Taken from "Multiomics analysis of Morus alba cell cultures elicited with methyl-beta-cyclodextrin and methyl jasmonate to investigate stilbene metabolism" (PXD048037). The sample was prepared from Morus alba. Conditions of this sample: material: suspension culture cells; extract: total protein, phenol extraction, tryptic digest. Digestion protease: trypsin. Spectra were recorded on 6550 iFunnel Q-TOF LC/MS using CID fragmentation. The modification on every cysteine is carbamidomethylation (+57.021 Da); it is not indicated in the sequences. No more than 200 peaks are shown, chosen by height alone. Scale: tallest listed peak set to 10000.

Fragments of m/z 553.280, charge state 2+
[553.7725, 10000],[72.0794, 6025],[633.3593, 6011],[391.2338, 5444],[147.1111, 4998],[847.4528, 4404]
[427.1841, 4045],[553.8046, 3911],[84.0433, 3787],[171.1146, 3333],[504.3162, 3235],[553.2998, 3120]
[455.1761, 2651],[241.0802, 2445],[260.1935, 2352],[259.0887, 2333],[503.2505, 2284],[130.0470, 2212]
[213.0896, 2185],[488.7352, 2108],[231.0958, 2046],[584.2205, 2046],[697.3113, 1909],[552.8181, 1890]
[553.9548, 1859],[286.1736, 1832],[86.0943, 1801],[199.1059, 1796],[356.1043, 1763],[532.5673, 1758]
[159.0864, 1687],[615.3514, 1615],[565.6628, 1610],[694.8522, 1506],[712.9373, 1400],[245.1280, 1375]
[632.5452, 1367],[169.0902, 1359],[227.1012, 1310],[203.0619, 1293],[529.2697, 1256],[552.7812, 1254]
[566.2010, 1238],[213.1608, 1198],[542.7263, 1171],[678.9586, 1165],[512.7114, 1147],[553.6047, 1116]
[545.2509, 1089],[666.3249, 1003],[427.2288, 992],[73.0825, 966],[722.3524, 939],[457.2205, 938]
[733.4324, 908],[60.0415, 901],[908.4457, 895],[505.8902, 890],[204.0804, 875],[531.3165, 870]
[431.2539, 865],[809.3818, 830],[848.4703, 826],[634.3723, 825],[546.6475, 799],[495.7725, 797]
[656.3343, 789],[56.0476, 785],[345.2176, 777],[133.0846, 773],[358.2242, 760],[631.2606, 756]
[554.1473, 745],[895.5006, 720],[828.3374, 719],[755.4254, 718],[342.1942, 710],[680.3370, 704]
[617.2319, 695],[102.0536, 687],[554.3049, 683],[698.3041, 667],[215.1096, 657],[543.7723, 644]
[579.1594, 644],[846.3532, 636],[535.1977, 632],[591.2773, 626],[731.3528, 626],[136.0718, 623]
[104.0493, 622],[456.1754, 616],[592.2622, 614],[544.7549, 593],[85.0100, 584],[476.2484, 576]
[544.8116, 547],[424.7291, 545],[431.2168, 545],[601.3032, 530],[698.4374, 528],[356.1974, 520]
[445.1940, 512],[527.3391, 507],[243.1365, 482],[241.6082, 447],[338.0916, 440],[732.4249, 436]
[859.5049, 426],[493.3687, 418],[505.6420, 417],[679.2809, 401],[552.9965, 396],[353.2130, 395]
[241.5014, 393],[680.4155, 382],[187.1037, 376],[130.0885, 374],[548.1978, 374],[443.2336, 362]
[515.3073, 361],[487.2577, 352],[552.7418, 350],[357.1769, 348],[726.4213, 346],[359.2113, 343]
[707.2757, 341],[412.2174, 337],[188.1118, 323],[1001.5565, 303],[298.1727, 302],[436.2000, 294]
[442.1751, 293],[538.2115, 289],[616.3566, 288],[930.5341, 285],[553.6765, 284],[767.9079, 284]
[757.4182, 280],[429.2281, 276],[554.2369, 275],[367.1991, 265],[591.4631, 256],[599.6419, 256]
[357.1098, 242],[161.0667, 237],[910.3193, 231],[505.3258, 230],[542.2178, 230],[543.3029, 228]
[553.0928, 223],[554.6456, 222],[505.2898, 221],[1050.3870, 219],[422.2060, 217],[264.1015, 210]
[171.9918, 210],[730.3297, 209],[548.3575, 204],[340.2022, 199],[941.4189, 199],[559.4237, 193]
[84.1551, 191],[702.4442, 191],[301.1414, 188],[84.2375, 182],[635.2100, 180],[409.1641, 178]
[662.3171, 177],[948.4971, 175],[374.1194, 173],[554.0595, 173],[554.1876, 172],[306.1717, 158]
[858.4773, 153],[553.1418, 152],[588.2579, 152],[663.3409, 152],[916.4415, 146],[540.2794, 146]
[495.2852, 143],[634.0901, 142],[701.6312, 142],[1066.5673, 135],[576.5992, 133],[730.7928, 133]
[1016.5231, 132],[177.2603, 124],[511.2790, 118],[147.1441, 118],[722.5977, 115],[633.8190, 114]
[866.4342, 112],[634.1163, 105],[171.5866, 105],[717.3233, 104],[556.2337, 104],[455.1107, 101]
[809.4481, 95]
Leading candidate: EEDVELMIK
Conf.: 0.90
Modified residues: none
Monoisotopic mass: 1104.5373 Da
Matched intensity: 32%
Cleavages seen: 7 of 8
Protein match: 3-oxoacyl-[acyl-carrier-protein] reductase (L484_006908, W9RYU2)
Position in protein: 139-147
Labelled peaks: 72.0794 = immonium V; 633.3593 = y5; 391.2338 = y3; 147.1111 = y1; 847.4528 = y7; 84.0433 = immonium E-H2O; 504.3162 = y4; 455.1761 = b4-H2O; 241.0802 = b2-H2O; 260.1935 = y2; 259.0887 = b2; 231.0958 = a2; 584.2205 = b5-H2O; 86.0943 = immonium L/I; 356.1043 = b3-H2O; 615.3514 = y5-H2O; 73.0825 = immonium V M+1; 828.3374 = b7-H2O; 102.0536 = a1; 846.3532 = b7; 104.0493 = immonium M; 456.1754 = b4-H2O M+1; 544.7549 = p-NH3(2+); 732.4249 = y6; 616.3566 = y5-H2O M+1; 357.1098 = b3-H2O M+1; 941.4189 = b8-H2O; 374.1194 = b3